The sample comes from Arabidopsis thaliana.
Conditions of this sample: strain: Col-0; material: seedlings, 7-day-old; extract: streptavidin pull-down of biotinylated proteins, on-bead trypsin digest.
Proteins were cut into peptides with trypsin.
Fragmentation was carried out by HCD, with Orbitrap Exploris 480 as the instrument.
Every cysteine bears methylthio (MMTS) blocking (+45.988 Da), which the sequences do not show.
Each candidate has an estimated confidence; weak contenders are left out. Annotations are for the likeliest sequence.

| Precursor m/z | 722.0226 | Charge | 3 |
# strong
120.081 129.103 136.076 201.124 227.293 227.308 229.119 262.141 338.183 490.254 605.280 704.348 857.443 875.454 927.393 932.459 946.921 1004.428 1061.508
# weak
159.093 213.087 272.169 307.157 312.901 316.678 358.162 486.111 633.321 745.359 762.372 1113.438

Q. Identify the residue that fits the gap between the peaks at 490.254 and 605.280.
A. The spacing comes out at 115.026. That corresponds to aspartate (D), residue mass 115.027.

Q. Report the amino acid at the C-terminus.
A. The residue is lysine (K).

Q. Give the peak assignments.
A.
- 262.141: y2 +DK
- 490.254: y4 +DL
- 605.280: y5 +D
- 704.348: y6 +V
- 932.459: y8 +DL
- 1061.508: y9 +E
- 633.321: b5
- 762.372: b6 +E
- 875.454: b7 +L
- 129.103: y1-H2O
- 857.443: b7-H2O
- 358.162: int IDE
- 120.081: Imm-F

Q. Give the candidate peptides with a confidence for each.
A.
- EFKIDELVEEDLVDDLDK - 99%

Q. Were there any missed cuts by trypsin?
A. 1 left uncut: after K3.

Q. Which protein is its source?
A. Patellin-3 (PATL3, Q56Z59), residues 194 to 211 (other genes whose proteins hold it: 2).

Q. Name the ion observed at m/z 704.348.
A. m/z 704.348 is labelled y6, which refers to the last 6 residues (VDDLDK), charge 1+.